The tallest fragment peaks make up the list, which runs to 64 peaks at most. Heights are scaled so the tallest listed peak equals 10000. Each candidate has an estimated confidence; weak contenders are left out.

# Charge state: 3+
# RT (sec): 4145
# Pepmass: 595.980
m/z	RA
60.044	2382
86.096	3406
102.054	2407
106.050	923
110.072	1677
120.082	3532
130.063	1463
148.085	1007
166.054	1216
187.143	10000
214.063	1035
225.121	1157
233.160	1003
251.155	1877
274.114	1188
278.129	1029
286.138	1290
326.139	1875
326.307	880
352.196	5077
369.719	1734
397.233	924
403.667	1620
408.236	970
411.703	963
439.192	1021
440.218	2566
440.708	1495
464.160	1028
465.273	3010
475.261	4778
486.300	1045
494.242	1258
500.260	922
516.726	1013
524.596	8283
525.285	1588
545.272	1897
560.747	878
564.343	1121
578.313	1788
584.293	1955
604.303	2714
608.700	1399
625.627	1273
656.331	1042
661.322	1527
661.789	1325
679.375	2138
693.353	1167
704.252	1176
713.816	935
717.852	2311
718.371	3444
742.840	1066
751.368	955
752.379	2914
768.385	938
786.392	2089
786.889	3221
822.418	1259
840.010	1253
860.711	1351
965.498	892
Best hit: TLHLVDLDGAFEGDRK
P(correct): 0.99
Runners-up: nothing close
Mods: none | Molecular formula: C78H124N22O26 | Calculated mass: 1784.9057 Da | Cleavages seen: 10 of 15 | Protein: 1-(5-phosphoribosyl)-5-[(5-phosphoribosylamino)methylideneamino] imidazole-4-carboxamide isomerase (hisA, I3R8T5) | Taxon: Haloferax mediterranei | Precursor neutral mass: 1784.918 Da | Residues the ladder does not order: T1-L2, L7-D8, G13-K16
Assignments:
* 86.096 = immonium L/I
* 102.054 = immonium E
* 110.072 = immonium H
* 120.082 = immonium F
* 187.143 = a2
* 286.138 = int LDG
* 352.196 = b3
* 411.703 = y7^2
* 440.218 = y8^2
* 475.261 = y4
* 524.596 = y14^3
* 545.272 = y10-H2O^2
* 564.343 = b5
* 604.303 = y5
* 656.331 = b12^2
* 661.322 = y12^2
* 679.375 = b6
* 717.852 = y13^2
* 751.368 = y6
* 786.392 = y14^2
* 786.889 = y14^2 13C
* 822.418 = y7

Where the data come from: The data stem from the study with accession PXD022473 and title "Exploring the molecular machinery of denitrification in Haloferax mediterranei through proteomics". The sample originates from Haloferax mediterranei ATCC 33500. The study characterises the membrane proteome of the haloarchaeon Haloferax mediterranei grown anaerobically with nitrate (denitrifying conditions). Membranes were solubilised with Triton X-100 into micelles, which were enriched for denitrification enzymes by two anion-exchange chromatography steps, and the crude extract and eluates were analysed by LC-MS/MS. Recorded for this sample: strain: R-4 (ATCC 33500); material: membrane fraction (detergent micelles); genotype: wild type; treatment: anaerobic with 50 mM nitrate (denitrifying); time: 6 days anaerobic incubation; medium: 20% salt water with 0.5% yeast extract; extract: Triton X-100 solubilised membrane proteins; method: reversed-phase peptide LC, positive ESI QTOF, Auto MS/MS. Digested with trypsin. Fragmentation technique: CID.